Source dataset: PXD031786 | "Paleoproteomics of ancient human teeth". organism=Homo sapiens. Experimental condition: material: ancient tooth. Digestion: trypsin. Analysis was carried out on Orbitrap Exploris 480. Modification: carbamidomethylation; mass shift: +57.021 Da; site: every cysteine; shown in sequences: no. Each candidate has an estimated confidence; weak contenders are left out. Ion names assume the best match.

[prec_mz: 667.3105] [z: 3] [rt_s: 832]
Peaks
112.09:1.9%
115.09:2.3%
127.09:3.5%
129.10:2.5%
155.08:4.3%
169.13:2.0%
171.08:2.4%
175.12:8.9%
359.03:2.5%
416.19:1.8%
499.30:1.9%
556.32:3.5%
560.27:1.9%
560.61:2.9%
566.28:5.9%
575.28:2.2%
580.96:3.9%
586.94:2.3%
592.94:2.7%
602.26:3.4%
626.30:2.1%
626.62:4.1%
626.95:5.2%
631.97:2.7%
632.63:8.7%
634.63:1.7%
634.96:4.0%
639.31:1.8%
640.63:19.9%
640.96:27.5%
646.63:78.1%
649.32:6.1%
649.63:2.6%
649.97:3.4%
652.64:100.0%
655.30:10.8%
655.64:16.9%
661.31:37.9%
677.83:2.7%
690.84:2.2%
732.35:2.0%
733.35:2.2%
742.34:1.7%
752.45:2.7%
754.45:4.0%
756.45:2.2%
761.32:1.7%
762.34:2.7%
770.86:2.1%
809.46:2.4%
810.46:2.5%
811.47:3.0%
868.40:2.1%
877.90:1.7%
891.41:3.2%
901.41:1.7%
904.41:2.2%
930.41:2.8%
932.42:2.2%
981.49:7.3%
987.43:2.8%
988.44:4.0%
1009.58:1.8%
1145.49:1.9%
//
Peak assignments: none
First choice: unidentified
Observed mass: 1998.910 Da